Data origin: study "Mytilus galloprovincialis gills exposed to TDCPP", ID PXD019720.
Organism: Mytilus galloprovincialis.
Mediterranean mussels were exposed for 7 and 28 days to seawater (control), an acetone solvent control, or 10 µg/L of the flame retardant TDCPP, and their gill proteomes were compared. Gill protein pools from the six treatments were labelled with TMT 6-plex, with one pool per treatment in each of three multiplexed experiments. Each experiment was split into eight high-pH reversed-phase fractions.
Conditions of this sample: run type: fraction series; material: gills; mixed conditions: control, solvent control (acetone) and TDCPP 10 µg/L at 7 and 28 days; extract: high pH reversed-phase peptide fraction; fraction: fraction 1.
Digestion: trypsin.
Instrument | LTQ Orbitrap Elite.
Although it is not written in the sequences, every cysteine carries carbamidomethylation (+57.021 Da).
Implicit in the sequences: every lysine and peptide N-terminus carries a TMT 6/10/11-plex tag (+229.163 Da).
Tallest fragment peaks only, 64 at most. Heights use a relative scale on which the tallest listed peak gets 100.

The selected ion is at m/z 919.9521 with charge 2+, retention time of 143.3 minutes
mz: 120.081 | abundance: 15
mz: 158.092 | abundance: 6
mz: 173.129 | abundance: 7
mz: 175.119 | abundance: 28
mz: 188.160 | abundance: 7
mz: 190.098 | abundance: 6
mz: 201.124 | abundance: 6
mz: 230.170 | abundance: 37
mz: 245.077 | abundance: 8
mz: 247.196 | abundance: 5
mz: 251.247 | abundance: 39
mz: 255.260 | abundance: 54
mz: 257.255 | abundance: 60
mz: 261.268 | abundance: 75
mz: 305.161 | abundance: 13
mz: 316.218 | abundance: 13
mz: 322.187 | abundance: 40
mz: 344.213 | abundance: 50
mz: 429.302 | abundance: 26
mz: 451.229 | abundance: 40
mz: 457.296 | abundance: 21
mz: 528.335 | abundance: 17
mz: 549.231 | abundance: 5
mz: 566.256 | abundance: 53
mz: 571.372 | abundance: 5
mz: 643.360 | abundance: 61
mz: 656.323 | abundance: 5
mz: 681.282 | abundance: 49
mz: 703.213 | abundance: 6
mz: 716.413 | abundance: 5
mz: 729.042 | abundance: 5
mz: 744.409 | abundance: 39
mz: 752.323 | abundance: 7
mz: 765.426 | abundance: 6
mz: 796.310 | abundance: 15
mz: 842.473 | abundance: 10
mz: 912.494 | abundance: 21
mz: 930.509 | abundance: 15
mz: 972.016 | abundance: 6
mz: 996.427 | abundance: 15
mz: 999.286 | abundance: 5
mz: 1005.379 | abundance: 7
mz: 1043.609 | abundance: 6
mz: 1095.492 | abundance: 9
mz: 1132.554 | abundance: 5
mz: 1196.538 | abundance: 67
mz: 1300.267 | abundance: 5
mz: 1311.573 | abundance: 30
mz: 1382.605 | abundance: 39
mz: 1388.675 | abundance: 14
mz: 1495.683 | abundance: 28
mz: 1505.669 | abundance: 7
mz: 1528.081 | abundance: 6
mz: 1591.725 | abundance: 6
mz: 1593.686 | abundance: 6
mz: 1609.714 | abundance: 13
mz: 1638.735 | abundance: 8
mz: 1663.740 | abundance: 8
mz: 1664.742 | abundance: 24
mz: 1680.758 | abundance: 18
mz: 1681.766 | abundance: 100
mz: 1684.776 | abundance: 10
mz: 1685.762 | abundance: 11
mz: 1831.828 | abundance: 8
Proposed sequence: NLADTVSIDDDEFR
Match probability: 0.99
Modified residues: only the fixed ones
Monoisotopic mass: 1837.8897 Da
Precursor error: -0.0 ppm
Intensity explained: 59%
Residues the ladder does not order: none
Peaks accounted for: 175.119 -> y1+, 322.187 -> y2+, 451.229 -> y3+, 566.256 -> y4+, 681.282 -> y5+, 796.310 -> y6+, 996.427 -> y8+, 1095.492 -> y9+, 1196.538 -> y10+, 1311.573 -> y11+, 1382.605 -> y12+, 1495.683 -> y13+, 344.213 -> b1+, 457.296 -> b2+, 528.335 -> b3+, 643.360 -> b4+, 744.409 -> b5+, 930.509 -> b7+, 1388.675 -> b11+, 158.092 -> y1-NH3+, 305.161 -> y2-NH3+, 549.231 -> y4-NH3+, 912.494 -> b7-H2O+, 316.218 -> a1+, 429.302 -> a2+, 716.413 -> a5+, 173.129 -> int(TV-CO), 201.124 -> int(TV), 245.077 -> int(DE), 120.081 -> F immonium, 230.170 -> cleaved tag